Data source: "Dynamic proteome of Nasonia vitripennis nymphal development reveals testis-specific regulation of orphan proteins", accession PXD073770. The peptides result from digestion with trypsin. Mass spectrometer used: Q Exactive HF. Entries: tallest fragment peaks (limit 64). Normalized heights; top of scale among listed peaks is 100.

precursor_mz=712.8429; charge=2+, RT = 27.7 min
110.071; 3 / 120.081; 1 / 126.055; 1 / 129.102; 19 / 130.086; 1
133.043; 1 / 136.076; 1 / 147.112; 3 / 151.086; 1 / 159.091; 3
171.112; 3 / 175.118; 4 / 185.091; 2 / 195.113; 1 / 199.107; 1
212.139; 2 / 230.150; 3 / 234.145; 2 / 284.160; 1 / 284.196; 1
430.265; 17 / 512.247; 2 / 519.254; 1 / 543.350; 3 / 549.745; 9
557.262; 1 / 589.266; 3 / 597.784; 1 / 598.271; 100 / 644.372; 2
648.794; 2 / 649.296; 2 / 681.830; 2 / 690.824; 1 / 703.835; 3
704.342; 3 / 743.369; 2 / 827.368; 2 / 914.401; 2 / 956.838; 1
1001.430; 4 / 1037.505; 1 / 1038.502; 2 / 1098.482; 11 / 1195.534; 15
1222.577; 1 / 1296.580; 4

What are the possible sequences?
KTPPSSWESSYR (confidence 0.99)

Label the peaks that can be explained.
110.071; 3 ? / 120.081; 1 ? / 126.055; 1 ? / 129.102; 19 ? / 130.086; 1 ?
133.043; 1 ? / 136.076; 1 Imm-Y / 147.112; 3 ? / 151.086; 1 ? / 159.091; 3 Imm-W
171.112; 3 internal TP-CO / 175.118; 4 y1 / 185.091; 2 internal PS / 195.113; 1 internal PP / 199.107; 1 internal TP
212.139; 2 b2-H2O / 230.150; 3 b2 / 234.145; 2 ? / 284.160; 1 ? / 284.196; 1 ?
430.265; 17 ? / 512.247; 2 y4 / 519.254; 1 ? / 543.350; 3 ? / 549.745; 9 y9(2+)
557.262; 1 ? / 589.266; 3 y10-H2O(2+) / 597.784; 1 ? / 598.271; 100 y10(2+) / 644.372; 2 ?
648.794; 2 y11(2+) / 649.296; 2 y11(2+)+i / 681.830; 2 ? / 690.824; 1 ? / 703.835; 3 precursor-H2O(2+)
704.342; 3 precursor-H2O(2+)+i / 743.369; 2 ? / 827.368; 2 y6 / 914.401; 2 y7 / 956.838; 1 ?
1001.430; 4 y8 / 1037.505; 1 ? / 1038.502; 2 ? / 1098.482; 11 y9 / 1195.534; 15 y10
1222.577; 1 ? / 1296.580; 4 y11